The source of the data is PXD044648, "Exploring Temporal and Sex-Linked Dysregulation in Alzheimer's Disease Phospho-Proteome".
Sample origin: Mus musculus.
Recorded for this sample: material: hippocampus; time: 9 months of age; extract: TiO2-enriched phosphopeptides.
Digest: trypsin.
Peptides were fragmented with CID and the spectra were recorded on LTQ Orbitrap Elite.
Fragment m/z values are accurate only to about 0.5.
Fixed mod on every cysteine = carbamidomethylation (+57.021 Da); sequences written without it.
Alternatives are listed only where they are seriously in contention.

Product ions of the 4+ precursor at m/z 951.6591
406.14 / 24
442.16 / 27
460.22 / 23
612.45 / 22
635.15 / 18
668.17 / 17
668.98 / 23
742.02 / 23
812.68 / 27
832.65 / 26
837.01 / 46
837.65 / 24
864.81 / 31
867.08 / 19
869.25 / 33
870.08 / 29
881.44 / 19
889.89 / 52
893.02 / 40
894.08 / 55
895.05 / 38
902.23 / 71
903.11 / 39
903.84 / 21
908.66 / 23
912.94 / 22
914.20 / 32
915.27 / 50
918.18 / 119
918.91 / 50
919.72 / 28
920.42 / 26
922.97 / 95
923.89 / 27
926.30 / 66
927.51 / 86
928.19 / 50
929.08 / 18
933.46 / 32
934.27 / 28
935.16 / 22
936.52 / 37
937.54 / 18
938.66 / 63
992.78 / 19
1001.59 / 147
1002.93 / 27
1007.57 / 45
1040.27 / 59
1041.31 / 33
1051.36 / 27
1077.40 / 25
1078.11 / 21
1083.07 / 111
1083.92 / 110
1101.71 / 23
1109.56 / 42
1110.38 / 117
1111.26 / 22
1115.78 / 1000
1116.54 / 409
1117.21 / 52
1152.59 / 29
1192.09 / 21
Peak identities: 1115.78: y31^3 | 1001.59: y19^2 | 918.18: y18^2 | 1083.07: y31-H3PO4^3 or y30^3 | 927.51: p-H3PO4^4 | 1117.21: y22-H3PO4^2 | 936.52: b17-H3PO4^2 | 442.16: b4-H2O | 460.22: b4 | 881.44: y8
Possible sequences:
#1 ETTQPETCDGHGCETVS[Phospho]PSNSATPVSLGVQSPEHK - medium, 70%
#2 ETTQPETCDGHGCETVSPSNSAT[Phospho]PVSLGVQSPEHK - very low, 5%
The fragments leave the site open.